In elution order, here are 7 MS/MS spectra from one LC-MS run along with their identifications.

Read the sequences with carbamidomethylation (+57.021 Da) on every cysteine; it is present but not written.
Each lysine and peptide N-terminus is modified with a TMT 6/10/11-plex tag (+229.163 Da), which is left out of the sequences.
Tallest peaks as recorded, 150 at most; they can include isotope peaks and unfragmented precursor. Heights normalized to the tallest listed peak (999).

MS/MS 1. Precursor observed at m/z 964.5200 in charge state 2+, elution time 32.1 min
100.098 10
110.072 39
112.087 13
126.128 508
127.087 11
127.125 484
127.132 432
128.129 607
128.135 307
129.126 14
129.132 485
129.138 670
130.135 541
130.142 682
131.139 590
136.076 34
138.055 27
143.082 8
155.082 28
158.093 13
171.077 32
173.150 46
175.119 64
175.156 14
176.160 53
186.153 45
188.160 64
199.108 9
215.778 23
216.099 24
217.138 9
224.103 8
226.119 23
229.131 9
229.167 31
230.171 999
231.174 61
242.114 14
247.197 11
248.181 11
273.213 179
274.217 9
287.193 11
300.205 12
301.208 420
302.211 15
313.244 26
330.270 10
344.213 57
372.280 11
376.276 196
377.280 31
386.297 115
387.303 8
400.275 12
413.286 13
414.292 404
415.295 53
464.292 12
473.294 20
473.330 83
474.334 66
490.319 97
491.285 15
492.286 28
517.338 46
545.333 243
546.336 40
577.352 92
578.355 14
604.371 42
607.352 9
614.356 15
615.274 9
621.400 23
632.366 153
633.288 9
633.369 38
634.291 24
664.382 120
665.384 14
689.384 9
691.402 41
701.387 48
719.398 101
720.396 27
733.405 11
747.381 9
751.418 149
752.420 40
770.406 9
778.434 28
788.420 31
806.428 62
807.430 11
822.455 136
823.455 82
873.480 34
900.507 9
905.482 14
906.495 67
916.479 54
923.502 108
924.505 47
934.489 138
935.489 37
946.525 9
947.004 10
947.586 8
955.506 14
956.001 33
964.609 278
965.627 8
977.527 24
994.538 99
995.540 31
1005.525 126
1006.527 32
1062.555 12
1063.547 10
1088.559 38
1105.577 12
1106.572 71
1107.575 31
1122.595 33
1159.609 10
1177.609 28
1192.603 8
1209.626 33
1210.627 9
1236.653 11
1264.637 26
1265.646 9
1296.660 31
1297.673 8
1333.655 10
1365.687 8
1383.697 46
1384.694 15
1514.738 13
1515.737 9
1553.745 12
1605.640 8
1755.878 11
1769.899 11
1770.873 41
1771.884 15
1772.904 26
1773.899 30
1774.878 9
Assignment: ALMSSSQATASSSNK
Assignment confidence: very high
Chemical formula: C73[13C]8H140N20[15N]2O29S
Precursor error: +8.7 ppm
Matched intensity: 87%
Cleavages seen: 14 of 14
Precursor neutral mass: 1927.025 Da
Fragment ions: tag reporter at 126.128, tag reporter at 127.125, tag reporter at 127.132, tag reporter at 128.129, tag reporter at 128.135, tag reporter at 129.126, tag reporter at 129.132, tag reporter at 129.138, tag reporter at 130.135, tag reporter at 130.142, tag reporter at 131.139, internal-SQ at 216.099, cleaved tag at 230.171, cleaved tag+i at 231.174, a1 at 273.213, a1+i at 274.217, b1 at 301.208, b1+i at 302.211, y1 at 376.276, y1+i at 377.280, a2 at 386.297, a2+i at 387.303, b2 at 414.292, b2+i at 415.295, y2-NH3 at 473.294, y2 at 490.319, a3 at 517.338, b3 at 545.333, b3+i at 546.336, y3 at 577.352, y3+i at 578.355, a4 at 604.371, b4-H2O at 614.356, b4 at 632.366, b4+i at 633.369, y4 at 664.382, y4+i at 665.384, a5 at 691.402, b5-H2O at 701.387, b5 at 719.398, b5+i at 720.396, y5-H2O at 733.405, y5 at 751.418, y5+i at 752.420, a6 at 778.434, b6-H2O at 788.420, b6 at 806.428, b6+i at 807.430, y6 at 822.455, y6+i at 823.455, y7-H2O at 905.482, a7 at 906.495, b7-H2O at 916.479, y7 at 923.502, y7+i at 924.505, b7 at 934.489, b7+i at 935.489, prec-H2O(2+) at 955.506, prec-NH3(2+) at 956.001, a8 at 977.527, y8 at 994.538, y8+i at 995.540, b8 at 1005.525, b8+i at 1006.527, b9-H2O at 1088.559, y9-NH3 at 1105.577, b9 at 1106.572, b9+i at 1107.575, y9 at 1122.595, b10-H2O at 1159.609, b10 at 1177.609, y10-NH3 at 1192.603, y10 at 1209.626, y10+i at 1210.627, a11 at 1236.653, b11 at 1264.637, b11+i at 1265.646, y11 at 1296.660, y11+i at 1297.673, b12-H2O at 1333.655, y12-H2O at 1365.687, y12 at 1383.697, y12+i at 1384.694, y13 at 1514.738, y13+i at 1515.737

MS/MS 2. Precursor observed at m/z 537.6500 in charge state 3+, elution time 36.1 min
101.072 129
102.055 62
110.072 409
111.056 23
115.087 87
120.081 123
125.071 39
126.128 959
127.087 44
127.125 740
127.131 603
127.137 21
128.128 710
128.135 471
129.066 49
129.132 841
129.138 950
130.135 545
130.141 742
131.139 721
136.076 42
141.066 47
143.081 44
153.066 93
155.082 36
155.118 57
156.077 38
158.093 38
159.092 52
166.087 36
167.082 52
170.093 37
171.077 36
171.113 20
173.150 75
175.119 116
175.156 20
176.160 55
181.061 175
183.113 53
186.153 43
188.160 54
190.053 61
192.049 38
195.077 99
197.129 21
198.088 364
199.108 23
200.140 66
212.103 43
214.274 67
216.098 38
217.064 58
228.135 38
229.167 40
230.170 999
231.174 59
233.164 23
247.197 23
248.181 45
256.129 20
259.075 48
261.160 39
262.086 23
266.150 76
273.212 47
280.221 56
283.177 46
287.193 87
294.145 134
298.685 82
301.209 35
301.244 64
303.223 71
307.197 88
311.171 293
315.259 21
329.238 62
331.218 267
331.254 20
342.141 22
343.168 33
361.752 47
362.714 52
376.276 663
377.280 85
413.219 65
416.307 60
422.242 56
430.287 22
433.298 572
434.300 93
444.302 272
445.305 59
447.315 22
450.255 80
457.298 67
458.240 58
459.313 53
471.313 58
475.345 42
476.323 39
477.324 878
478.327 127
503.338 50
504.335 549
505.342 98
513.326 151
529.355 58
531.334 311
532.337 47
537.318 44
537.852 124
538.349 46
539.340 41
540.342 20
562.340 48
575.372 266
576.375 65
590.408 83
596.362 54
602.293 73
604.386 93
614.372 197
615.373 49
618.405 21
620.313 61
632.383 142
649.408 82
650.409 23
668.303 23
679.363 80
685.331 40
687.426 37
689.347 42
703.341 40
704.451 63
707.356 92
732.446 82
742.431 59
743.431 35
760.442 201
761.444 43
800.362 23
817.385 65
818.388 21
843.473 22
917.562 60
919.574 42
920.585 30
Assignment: TLSTQM[+15.9949]NITK
Assignment confidence: high
Chemical formula: C63[13C]8H125N15[15N]2O22S
Precursor error: +10.3 ppm
Matched intensity: 62%
Cleavages seen: 9 of 9
Precursor neutral mass: 1609.928 Da
Fragment ions: immonium Q at 101.072, tag reporter at 126.128, tag reporter at 127.125, tag reporter at 127.131, tag reporter at 127.137, tag reporter at 128.128, tag reporter at 128.135, tag reporter at 129.132, tag reporter at 129.138, tag reporter at 130.135, tag reporter at 130.141, tag reporter at 131.139, cleaved tag at 230.170, cleaved tag+i at 231.174, y3-NH3(2+) at 287.193, a1 at 303.223, b1 at 331.218, y1 at 376.276, y1+i at 377.280, a2 at 416.307, b2 at 444.302, b2+i at 445.305, y2-H2O at 459.313, y2 at 477.324, y2+i at 478.327, a3 at 503.338, b3-H2O at 513.326, b3 at 531.334, b3+i at 532.337, y3 at 590.408, a4 at 604.386, b4-H2O at 614.372, b4-H2O+i at 615.373, b4 at 632.383, y4-NH3 at 687.426, y4 at 704.451, a5 at 732.446, b5-H2O at 742.431, b5-H2O+i at 743.431, b5 at 760.442, b5+i at 761.444, b6-CH4SO at 843.473

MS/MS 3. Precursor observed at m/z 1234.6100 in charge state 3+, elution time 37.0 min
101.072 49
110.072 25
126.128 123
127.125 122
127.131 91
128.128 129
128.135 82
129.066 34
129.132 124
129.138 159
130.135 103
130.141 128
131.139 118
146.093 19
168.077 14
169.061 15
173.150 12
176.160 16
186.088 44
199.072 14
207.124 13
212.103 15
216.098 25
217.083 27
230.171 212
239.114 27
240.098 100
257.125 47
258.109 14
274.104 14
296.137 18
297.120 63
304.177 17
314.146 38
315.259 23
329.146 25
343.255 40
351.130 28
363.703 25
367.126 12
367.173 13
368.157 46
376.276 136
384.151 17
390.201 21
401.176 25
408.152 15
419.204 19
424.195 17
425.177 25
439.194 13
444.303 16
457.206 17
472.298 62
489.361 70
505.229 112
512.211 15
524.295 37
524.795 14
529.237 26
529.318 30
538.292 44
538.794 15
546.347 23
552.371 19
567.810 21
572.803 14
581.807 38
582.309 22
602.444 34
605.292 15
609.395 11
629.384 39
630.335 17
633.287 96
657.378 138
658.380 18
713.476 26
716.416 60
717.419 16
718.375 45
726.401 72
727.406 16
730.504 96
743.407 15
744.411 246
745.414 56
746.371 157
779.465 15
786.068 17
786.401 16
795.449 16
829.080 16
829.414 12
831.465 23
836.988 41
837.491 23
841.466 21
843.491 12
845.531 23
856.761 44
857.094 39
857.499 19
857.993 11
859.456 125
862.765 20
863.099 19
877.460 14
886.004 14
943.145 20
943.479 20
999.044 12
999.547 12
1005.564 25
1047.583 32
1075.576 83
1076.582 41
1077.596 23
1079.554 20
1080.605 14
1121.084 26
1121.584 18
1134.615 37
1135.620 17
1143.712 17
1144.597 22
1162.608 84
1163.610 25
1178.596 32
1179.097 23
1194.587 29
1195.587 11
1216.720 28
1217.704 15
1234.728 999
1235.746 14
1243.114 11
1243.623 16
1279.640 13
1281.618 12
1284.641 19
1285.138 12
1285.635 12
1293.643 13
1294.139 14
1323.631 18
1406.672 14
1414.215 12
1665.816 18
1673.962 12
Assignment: LEGQSPPHSPPKGPEEDDETIQAEQQQGQS
Assignment confidence: high
Chemical formula: C150[13C]8H247N41[15N]2O59
Precursor error: +6.0 ppm
Matched intensity: 49%
Cleavages seen: 16 of 29
Precursor neutral mass: 3700.808 Da
Fragment ions: immonium Q at 101.072, immonium H at 110.072, tag reporter at 126.128, tag reporter at 127.125, tag reporter at 127.131, tag reporter at 128.128, tag reporter at 128.135, tag reporter at 129.132, tag reporter at 129.138, tag reporter at 130.135, tag reporter at 130.141, tag reporter at 131.139, y2-H2O at 216.098, y2-NH3 at 217.083, cleaved tag at 230.171, y3-NH3 at 274.104, internal-QQG at 314.146, a1 at 315.259, internal-QAE at 329.146, b1 at 343.255, y4-H2O at 401.176, internal-SPPH at 419.204, a2 at 444.303, internal-QAEQ at 457.206, b2 at 472.298, y5-H2O at 529.237, b3 at 529.318, b8(2+) at 538.292, b8(2+)+i at 538.794, internal-PPK at 552.371, b9-H2O(2+) at 572.803, b9(2+) at 581.807, b9(2+)+i at 582.309, internal-PPKG at 609.395, a4 at 629.384, b10(2+) at 630.335, b4 at 657.378, b4+i at 658.380, a5 at 716.416, a5+i at 717.419, b5-H2O at 726.401, b5-H2O+i at 727.406, b5 at 744.411, b5+i at 745.414, b6 at 841.466, b13(2+) at 886.004, b15(2+) at 999.044, b15(2+)+i at 999.547, a8 at 1047.583, b8 at 1075.576, b8+i at 1076.582, b17(2+) at 1121.084, b17(2+)+i at 1121.584, a9 at 1134.615, a9+i at 1135.620, b9-H2O at 1144.597, b9 at 1162.608, b9+i at 1163.610, b18(2+) at 1178.596, b18(2+)+i at 1179.097, b19(2+) at 1243.114, b19(2+)+i at 1243.623, b20-H2O(2+) at 1284.641, b20-H2O(2+)+i at 1285.138, b20-H2O(2+)+2i at 1285.635, b20(2+) at 1293.643, b20(2+)+i at 1294.139, b22(2+) at 1414.215

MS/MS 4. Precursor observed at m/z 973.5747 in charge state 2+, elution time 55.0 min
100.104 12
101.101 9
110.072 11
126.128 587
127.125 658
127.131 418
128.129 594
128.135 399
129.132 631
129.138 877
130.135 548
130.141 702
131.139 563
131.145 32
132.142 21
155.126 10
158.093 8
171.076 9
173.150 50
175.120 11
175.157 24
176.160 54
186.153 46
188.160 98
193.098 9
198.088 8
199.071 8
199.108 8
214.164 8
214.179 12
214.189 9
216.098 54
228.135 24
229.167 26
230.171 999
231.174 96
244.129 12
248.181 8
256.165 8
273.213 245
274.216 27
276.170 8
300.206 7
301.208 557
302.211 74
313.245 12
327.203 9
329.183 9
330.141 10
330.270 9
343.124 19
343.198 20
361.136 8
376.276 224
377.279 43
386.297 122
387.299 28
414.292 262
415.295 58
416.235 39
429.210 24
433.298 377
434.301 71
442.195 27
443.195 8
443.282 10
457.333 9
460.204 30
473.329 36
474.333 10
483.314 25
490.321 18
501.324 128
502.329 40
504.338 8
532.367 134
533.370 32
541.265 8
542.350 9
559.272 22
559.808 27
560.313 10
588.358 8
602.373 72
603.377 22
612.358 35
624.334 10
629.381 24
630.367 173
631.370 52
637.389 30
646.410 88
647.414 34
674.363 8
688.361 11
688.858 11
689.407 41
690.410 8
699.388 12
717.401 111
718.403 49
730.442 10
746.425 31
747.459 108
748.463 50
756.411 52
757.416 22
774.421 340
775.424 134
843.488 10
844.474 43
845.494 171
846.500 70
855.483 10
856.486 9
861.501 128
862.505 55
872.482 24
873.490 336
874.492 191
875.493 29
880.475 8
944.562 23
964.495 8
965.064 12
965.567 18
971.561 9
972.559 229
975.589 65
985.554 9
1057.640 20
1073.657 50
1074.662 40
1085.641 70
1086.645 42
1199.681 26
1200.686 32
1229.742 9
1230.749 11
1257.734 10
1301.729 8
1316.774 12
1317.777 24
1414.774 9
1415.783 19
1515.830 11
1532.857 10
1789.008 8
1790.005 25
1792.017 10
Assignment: AISESGVVINTNVGK
Assignment confidence: very high
Chemical formula: C79[13C]8H150N20[15N]2O27
Precursor error: +5.1 ppm
Matched intensity: 91%
Cleavages seen: 13 of 14
Precursor neutral mass: 1945.135 Da
Fragment ions: tag reporter at 126.128, tag reporter at 127.125, tag reporter at 127.131, tag reporter at 128.129, tag reporter at 128.135, tag reporter at 129.132, tag reporter at 129.138, tag reporter at 130.135, tag reporter at 130.141, tag reporter at 131.139, tag reporter at 131.145, tag reporter+i at 132.142, internal-NT-H2O at 198.088, internal-NT at 216.098, internal-IN at 228.135, cleaved tag at 230.171, cleaved tag+i at 231.174, internal-SGV at 244.129, internal-GVV at 256.165, a1 at 273.213, a1+i at 274.216, b1 at 301.208, b1+i at 302.211, internal-VIN at 327.203, internal-INT at 329.183, internal-NTN at 330.141, internal-SGVV at 343.198, internal-SESG at 361.136, y1 at 376.276, y1+i at 377.279, a2 at 386.297, a2+i at 387.299, b2 at 414.292, b2+i at 415.295, internal-NTNV at 429.210, y2 at 433.298, y2+i at 434.301, a3 at 473.329, a3+i at 474.333, b3-H2O at 483.314, b3 at 501.324, b3+i at 502.329, y3 at 532.367, y3+i at 533.370, a4 at 602.373, a4+i at 603.377, b4-H2O at 612.358, y4-NH3 at 629.381, b4 at 630.367, b4+i at 631.370, y4 at 646.410, y4+i at 647.414, a5 at 689.407, a5+i at 690.410, b5-H2O at 699.388, b5 at 717.401, b5+i at 718.403, a6 at 746.425, y5 at 747.459, y5+i at 748.463, b6-H2O at 756.411, b6-H2O+i at 757.416, b6 at 774.421, b6+i at 775.424, y6-H2O at 843.488, y6-NH3 at 844.474, a7 at 845.494, a7+i at 846.500, b7-H2O at 855.483, b7-H2O+i at 856.486, y6 at 861.501, y6+i at 862.505, b7 at 873.490, b7+i at 874.492, b7+2i at 875.493, prec-NH3(2+) at 965.064, prec-NH3(2+)+i at 965.567, y8 at 1073.657, y8+i at 1074.662, b9 at 1085.641, b9+i at 1086.645, b10 at 1199.681, b10+i at 1200.686, y10 at 1229.742, y10+i at 1230.749, y11 at 1316.774, b12 at 1414.774, y13-NH3 at 1515.830, y13 at 1532.857

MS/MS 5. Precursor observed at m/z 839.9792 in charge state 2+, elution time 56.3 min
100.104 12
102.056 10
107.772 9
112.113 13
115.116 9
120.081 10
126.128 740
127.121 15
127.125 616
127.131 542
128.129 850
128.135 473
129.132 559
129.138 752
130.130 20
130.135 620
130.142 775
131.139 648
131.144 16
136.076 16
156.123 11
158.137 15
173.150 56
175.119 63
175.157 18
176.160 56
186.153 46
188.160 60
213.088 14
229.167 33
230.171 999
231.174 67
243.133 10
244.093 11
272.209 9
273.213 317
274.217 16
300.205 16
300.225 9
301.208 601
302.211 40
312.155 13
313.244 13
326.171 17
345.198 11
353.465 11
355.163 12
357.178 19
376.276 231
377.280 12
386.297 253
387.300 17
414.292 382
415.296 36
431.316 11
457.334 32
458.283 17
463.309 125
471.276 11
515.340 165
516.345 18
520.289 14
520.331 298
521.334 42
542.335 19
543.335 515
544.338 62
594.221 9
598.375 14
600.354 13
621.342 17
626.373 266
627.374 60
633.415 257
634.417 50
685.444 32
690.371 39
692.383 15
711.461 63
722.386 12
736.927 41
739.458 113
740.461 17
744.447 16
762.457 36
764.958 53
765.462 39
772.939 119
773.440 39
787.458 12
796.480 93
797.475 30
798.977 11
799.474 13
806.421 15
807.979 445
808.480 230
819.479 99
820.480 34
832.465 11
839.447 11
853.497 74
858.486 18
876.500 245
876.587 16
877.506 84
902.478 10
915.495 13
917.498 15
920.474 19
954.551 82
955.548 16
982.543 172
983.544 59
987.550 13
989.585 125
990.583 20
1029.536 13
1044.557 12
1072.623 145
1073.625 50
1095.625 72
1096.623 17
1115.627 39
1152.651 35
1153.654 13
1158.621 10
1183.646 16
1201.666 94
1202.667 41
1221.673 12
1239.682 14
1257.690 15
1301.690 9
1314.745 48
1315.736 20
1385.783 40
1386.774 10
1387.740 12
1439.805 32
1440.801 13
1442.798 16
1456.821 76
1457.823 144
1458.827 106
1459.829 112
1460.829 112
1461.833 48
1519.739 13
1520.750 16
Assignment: AIEM[+15.9949]LGGELGSK
Assignment confidence: very high
Chemical formula: C67[13C]8H129N15[15N]2O23S
Precursor error: +3.7 ppm
Matched intensity: 86%
Cleavages seen: 11 of 11
Precursor neutral mass: 1677.944 Da
Fragment ions: immonium E at 102.056, tag reporter at 126.128, tag reporter at 127.121, tag reporter at 127.125, tag reporter at 127.131, tag reporter at 128.129, tag reporter at 128.135, tag reporter at 129.132, tag reporter at 129.138, tag reporter at 130.130, tag reporter at 130.135, tag reporter at 130.142, tag reporter at 131.139, tag reporter at 131.144, cleaved tag at 230.171, cleaved tag+i at 231.174, internal-IE at 243.133, internal-GGE at 244.093, a1 at 273.213, a1+i at 274.217, b1 at 301.208, b1+i at 302.211, internal-LGGE at 357.178, y1 at 376.276, y1+i at 377.280, a2 at 386.297, a2+i at 387.300, b2 at 414.292, b2+i at 415.296, y2 at 463.309, a3 at 515.340, a3+i at 516.345, y3 at 520.331, y3+i at 521.334, b3 at 543.335, b3+i at 544.338, b4-CH4SO at 626.373, b4-CH4SO+i at 627.374, y4 at 633.415, y4+i at 634.417, b4 at 690.371, b5-CH4SO at 739.458, b5-CH4SO+i at 740.461, y5-H2O at 744.447, y5 at 762.457, b6-CH4SO at 796.480, prec-CH4SO(2+) at 807.979, prec-CH4SO(2+)+i at 808.480, y6 at 819.479, y6+i at 820.480, b7-CH4SO at 853.497, y7-H2O at 858.486, y7 at 876.500, y7+i at 877.506, b7 at 917.498, b8-CH4SO at 982.543, b8-CH4SO+i at 983.544, y8 at 989.585, y8+i at 990.583, y9-CH4SO at 1072.623, y9-CH4SO+i at 1073.625, b9-CH4SO at 1095.625, b9-CH4SO+i at 1096.623, b10-CH4SO at 1152.651, b10-CH4SO+i at 1153.654, y10-CH4SO at 1201.666, y10-CH4SO+i at 1202.667, b11-CH4SO at 1239.682, y11-CH4SO at 1314.745

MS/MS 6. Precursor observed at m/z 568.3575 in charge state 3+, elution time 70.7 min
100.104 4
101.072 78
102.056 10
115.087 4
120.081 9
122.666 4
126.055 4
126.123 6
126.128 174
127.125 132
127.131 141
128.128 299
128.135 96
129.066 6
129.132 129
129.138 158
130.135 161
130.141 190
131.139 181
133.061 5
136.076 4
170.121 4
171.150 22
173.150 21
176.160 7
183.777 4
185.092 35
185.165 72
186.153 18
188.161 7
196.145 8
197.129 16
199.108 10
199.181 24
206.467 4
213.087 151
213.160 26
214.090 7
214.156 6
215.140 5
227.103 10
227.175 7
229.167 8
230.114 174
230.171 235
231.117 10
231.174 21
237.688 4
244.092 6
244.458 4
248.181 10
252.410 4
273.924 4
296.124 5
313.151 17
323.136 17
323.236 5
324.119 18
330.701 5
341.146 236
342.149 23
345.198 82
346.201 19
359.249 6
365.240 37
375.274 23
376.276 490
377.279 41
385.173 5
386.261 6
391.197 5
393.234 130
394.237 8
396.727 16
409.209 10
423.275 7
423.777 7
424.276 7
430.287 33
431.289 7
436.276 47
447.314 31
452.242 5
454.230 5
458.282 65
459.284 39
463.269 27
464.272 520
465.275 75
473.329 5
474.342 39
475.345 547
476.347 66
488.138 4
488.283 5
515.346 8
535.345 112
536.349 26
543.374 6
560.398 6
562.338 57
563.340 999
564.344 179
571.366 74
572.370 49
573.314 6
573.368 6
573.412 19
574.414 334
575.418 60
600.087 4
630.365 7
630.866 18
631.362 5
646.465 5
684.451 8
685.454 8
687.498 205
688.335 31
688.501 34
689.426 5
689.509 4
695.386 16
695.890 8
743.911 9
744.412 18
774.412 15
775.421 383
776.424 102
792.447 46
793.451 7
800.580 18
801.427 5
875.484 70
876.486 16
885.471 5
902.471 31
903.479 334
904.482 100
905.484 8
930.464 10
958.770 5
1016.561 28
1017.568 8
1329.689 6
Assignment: YAVPDQILVVK
Assignment confidence: very high
Chemical formula: C75[13C]8H137N15[15N]2O20
Precursor error: +4.2 ppm
Matched intensity: 84%
Cleavages seen: 9 of 10
Precursor neutral mass: 1702.051 Da
Fragment ions: immonium Q at 101.072, tag reporter at 126.123, tag reporter at 126.128, tag reporter at 127.125, tag reporter at 127.131, tag reporter at 128.128, tag reporter at 128.135, tag reporter at 129.132, tag reporter at 129.138, tag reporter at 130.135, tag reporter at 130.141, tag reporter at 131.139, immonium Y at 136.076, internal-PD-CO at 185.092, internal-LV-CO at 185.165, internal-VP at 197.129, internal-IL-CO at 199.181, internal-PD at 213.087, internal-LV at 213.160, internal-PD+i at 214.090, internal-IL at 227.175, cleaved tag at 230.171, cleaved tag+i at 231.174, internal-DQ at 244.092, internal-PDQ at 341.146, internal-PDQ+i at 342.149, y1-NH3 at 359.249, a1 at 365.240, y1 at 376.276, y1+i at 377.279, b1 at 393.234, b1+i at 394.237, a2 at 436.276, internal-PDQI at 454.230, b2 at 464.272, b2+i at 465.275, y2 at 475.345, y2+i at 476.347, a3 at 535.345, a3+i at 536.349, b3 at 563.340, b3+i at 564.344, y3 at 574.414, y3+i at 575.418, y4 at 687.498, y4+i at 688.501, y4+2i at 689.509, b5 at 775.421, b5+i at 776.424, y5 at 800.580, a6 at 875.484, a6+i at 876.486, b6-H2O at 885.471, b6 at 903.479, b6+i at 904.482, b6+2i at 905.484, b7 at 1016.561, b7+i at 1017.568

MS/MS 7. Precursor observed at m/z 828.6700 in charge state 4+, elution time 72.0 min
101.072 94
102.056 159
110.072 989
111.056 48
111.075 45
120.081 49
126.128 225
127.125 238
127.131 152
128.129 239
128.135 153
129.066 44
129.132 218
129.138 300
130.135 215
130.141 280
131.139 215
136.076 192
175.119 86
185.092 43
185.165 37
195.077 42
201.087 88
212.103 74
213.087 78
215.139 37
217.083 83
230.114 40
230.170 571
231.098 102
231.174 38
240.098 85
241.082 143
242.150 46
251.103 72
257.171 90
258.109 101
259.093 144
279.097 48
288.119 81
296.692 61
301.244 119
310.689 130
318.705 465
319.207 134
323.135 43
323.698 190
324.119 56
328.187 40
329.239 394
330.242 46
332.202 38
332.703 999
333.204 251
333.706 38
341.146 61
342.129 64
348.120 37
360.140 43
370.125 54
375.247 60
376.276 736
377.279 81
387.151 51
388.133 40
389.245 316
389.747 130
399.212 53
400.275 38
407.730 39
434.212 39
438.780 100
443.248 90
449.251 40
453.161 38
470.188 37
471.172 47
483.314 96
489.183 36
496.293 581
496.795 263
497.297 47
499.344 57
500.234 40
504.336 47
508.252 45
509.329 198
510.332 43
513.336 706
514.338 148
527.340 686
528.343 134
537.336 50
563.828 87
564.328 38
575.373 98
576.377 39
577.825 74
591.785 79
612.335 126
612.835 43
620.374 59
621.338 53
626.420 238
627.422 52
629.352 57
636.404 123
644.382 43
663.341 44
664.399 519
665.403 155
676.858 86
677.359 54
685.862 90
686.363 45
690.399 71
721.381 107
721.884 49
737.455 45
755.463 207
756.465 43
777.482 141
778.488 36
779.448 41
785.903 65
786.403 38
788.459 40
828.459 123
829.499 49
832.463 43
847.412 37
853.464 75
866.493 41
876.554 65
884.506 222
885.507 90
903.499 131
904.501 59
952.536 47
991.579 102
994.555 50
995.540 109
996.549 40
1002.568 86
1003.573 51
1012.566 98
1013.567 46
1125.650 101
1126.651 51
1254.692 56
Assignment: VPTHIVDYSEAEQTEEELQEEIHK
Assignment confidence: high
Chemical formula: C139[13C]8H229N33[15N]2O51
Precursor error: -3.1 ppm
Matched intensity: 82%
Cleavages seen: 19 of 23
Precursor neutral mass: 3310.651 Da
Fragment ions: immonium Q at 101.072, immonium E at 102.056, immonium H at 110.072, immonium H+i at 111.075, tag reporter at 126.128, tag reporter at 127.125, tag reporter at 127.131, tag reporter at 128.129, tag reporter at 128.135, tag reporter at 129.132, tag reporter at 129.138, tag reporter at 130.135, tag reporter at 130.141, tag reporter at 131.139, immonium Y at 136.076, internal-EA at 201.087, internal-QT-H2O at 212.103, internal-TE-H2O at 213.087, internal-SE at 217.083, internal-QT at 230.114, cleaved tag at 230.170, internal-TE at 231.098, cleaved tag+i at 231.174, internal-EQ-H2O at 240.098, internal-EE-H2O at 241.082, internal-LQ at 242.150, internal-YS at 251.103, y2(2+) at 257.171, internal-EQ at 258.109, internal-EE at 259.093, internal-DY at 279.097, internal-SEA at 288.119, a1 at 301.244, b4-H2O(2+) at 323.698, internal-IVD at 328.187, b1 at 329.239, b1+i at 330.242, b4(2+) at 332.703, b4(2+)+i at 333.204, b4(2+)+2i at 333.706, internal-TEE-H2O at 342.129, internal-TEE at 360.140, internal-EEE-H2O at 370.125, y1 at 376.276, y1+i at 377.279, internal-QEE at 387.151, internal-EEE at 388.133, b5(2+) at 389.245, b5(2+)+i at 389.747, b6(2+) at 438.780, internal-PTHI at 449.251, internal-TEEE at 489.183, b7(2+) at 496.293, b7(2+)+i at 496.795, b7(2+)+2i at 497.297, a3 at 499.344, internal-EELQ at 500.234, b3-H2O at 509.329, b3-H2O+i at 510.332, y2 at 513.336, y2+i at 514.338, b3 at 527.340, b3+i at 528.343, b8(2+) at 577.825, b9-H2O(2+) at 612.335, b9-H2O(2+)+i at 612.835, b9(2+) at 621.338, y3 at 626.420, y3+i at 627.422, a4 at 636.404, b4 at 664.399, b4+i at 665.403, b10-H2O(2+) at 676.858, b10-H2O(2+)+i at 677.359, b10(2+) at 685.862, b10(2+)+i at 686.363, b11(2+) at 721.381, b11(2+)+i at 721.884, y4-H2O at 737.455, y4 at 755.463, y4+i at 756.465, b5 at 777.482, b5+i at 778.488, b12(2+) at 785.903, b12(2+)+i at 786.403, y5-H2O at 866.493, b6 at 876.554, y5 at 884.506, y5+i at 885.507, b7 at 991.579, y6-H2O at 994.555, y6-NH3 at 995.540, y6-NH3+i at 996.549, y6 at 1012.566, y6+i at 1013.567, y7 at 1125.650, y7+i at 1126.651, y8 at 1254.692

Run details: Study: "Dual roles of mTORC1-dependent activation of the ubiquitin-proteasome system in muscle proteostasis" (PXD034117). Biological source: Mus musculus. Recorded for this sample: material: skeletal muscle. Cleaved with trypsin. Mass spectrometer: Q Exactive HF.